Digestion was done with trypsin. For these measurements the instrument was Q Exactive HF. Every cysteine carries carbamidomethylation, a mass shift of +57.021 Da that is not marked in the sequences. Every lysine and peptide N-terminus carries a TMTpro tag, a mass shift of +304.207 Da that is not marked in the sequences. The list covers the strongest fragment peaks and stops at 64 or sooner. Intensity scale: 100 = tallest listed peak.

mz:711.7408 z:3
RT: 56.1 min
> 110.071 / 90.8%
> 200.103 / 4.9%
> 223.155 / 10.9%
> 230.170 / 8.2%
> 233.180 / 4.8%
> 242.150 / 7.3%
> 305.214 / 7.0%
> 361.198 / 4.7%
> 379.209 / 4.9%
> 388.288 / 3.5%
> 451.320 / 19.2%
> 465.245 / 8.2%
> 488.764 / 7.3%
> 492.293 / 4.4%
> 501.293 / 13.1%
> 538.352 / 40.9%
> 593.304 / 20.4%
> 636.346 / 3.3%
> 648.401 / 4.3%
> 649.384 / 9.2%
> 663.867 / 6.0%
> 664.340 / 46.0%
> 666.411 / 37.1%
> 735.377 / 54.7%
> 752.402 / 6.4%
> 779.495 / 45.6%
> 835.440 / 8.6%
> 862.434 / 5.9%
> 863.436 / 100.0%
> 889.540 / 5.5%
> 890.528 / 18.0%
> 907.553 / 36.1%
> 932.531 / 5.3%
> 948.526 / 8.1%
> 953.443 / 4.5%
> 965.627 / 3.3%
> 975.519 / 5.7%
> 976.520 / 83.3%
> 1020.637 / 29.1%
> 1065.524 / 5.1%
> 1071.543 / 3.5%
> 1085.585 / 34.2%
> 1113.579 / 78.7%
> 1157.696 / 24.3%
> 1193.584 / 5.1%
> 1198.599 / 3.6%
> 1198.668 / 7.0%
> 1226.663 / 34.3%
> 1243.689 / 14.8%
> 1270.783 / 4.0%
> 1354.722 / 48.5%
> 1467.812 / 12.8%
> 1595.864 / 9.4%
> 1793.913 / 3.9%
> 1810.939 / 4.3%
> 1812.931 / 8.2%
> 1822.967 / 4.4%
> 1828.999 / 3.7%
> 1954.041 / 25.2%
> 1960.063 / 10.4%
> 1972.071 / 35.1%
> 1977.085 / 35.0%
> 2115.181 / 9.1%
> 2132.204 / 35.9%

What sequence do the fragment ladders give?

Taking the precursor at m/z 711.7408 with its charge of 3+, we get a neutral mass of 2132.201 Da.

Reading from the C-terminal end, the y series starts at water plus a proton (19.018):
y1 451.320: +432.302 = K(+304.21)
y2 538.352: +87.032 = S
y3 666.411: +128.059 = Q
y4 779.495: +113.084 = L/I
y5 907.553: +128.058 = Q
y6 1020.637: +113.084 = L/I
y7 1157.696: +137.059 = H
y8 1270.783: +113.087 = L/I
Difference between MH+ and the last y ion: 862.42 = an unresolved gap

For the b series, read from the N-terminus and start from a proton (1.007):
b1 465.245: +464.238 = C(+57.02) with the terminal +304.21
b2 593.304: +128.059 = Q
b3 664.340: +71.036 = A
b4 735.377: +71.037 = A
b5 863.436: +128.059 = Q
b6 976.520: +113.084 = L/I
b7 1113.579: +137.059 = H
b8 1226.663: +113.084 = L/I
b9 1354.722: +128.059 = Q
b10 1467.812: +113.090 = L/I
b11 1595.864: +128.052 = Q
Subtracting water and the last b ion from MH+: 519.33 = a gap that could be K(+304.21) + S

The spectrum matches CQAAQLHLQLQSK, whose calculated mass is 2132.202 Da. The steps do not tell L from I, so the letters chosen there are not shown by the ladders.

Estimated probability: 0.99
Peak annotations: imm H 110.071, internal-QA 200.103, internal-QL 242.150, whole tag 305.214, internal-QLH 379.209, y_1 451.320, b_1 465.245, internal-QLHL 492.293, y_2 538.352, b_2 593.304, a_3 636.346, y_3-H2O 648.401, y_3-NH3 649.384, b_3 664.340, y_3 666.411, b_4 735.377, y_4 779.495, a_5 835.440, b_5 863.436, y_5-H2O 889.540, y_5-NH3 890.528, y_5 907.553, a_6 948.526, b_6 976.520, y_6 1020.637, a_7 1085.585, b_7 1113.579, y_7 1157.696, a_8 1198.668, b_8 1226.663, y_8 1270.783, b_9 1354.722, b_10 1467.812, b_11 1595.864